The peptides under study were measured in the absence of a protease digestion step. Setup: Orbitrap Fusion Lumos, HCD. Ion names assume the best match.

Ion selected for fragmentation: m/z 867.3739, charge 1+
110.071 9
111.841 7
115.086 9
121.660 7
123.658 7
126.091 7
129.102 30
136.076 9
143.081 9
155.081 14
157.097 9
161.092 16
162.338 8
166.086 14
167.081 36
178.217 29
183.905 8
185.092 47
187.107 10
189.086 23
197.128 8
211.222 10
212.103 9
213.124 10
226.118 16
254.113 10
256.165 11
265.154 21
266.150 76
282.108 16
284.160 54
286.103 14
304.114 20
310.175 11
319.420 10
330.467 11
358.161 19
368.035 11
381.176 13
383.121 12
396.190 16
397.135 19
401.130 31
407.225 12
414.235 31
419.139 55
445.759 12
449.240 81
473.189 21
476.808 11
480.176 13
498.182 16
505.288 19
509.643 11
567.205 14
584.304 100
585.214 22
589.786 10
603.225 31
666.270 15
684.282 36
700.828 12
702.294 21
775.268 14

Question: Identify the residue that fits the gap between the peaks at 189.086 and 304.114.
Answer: The observed gap, 115.028, agrees with the residue mass of aspartate (D), 115.027.

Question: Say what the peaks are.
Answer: y_1 +F at 166.09, y_2 +V at 265.15, y_4 +PS at 449.24, b_2 +ST at 189.09, b_3 +D at 304.11, b_4 +D at 419.14, b_6 +PS at 603.23, b_7 +V at 702.29, b_4-H2O at 401.13, b_5-H2O at 498.18, b_6-H2O at 585.21, b_7-H2O at 684.28, a_2 at 161.09, PSV-H2O internal at 266.15, PSV internal at 284.16

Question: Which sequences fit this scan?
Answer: STDDPSVF
Est. probability: 0.99